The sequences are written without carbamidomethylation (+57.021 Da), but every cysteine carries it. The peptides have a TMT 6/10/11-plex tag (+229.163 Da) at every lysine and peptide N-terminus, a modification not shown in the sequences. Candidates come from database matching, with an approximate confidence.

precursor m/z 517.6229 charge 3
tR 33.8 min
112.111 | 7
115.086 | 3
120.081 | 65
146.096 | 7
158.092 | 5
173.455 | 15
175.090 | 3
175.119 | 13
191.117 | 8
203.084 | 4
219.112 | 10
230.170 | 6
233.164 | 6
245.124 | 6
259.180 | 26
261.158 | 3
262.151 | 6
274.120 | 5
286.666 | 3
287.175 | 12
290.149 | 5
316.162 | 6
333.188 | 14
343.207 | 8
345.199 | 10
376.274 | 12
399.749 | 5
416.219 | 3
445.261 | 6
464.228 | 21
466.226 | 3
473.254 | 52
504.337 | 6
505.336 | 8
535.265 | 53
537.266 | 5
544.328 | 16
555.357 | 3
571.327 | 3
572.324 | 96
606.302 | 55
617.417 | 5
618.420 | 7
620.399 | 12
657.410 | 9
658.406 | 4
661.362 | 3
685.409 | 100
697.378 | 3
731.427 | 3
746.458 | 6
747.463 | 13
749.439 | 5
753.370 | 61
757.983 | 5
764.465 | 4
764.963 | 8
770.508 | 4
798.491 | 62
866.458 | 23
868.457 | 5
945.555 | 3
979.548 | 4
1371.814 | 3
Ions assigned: 175.119 [y1 +R]; 262.151 [y2 +S]; 333.188 [y3 +A]; 464.228 [y4 +M]; 535.265 [y5 +A]; 606.302 [y6 +A]; 753.370 [y7 +F]; 866.458 [y8 +L]; 345.199 [b1 +D]; 473.254 [b2 +Q]; 572.324 [b3 +V]; 685.409 [b4 +L]; 798.491 [b5 +L]; 945.555 [b6 +F]; 158.092 [y1-NH3]; 245.124 [y2-NH3]; 316.162 [y3-NH3]; 445.261 [a2]; 544.328 [a3]; 657.410 [a4]; 175.090 [int(AM-CO)]; 191.117 [int(FA-CO)]; 203.084 [int(AM)]; 219.112 [int(FA)]; 233.164 [int(LF-CO)]; 261.158 [int(LF)]; 274.120 [int(AAM)]; 290.149 [int(FAA)]; 120.081 [F immonium]; 230.170 [intact tag]
Peptide call: DQVLLFAAMASR [99%]
Modifications: only the fixed ones | Theoretical neutral mass: 1549.8489 Da | Backbone bonds with an ion: 11 of 11 | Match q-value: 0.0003 | Residues whose order the peaks leave open: none

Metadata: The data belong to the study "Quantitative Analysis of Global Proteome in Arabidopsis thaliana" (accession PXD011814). Biological source: Arabidopsis thaliana. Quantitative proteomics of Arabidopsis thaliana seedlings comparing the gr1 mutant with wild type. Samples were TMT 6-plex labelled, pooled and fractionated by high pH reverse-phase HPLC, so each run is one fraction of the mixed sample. The sample: material: seedling. Protein digestion was performed with trypsin. Mass spectrometer Q Exactive, fragmentation HCD.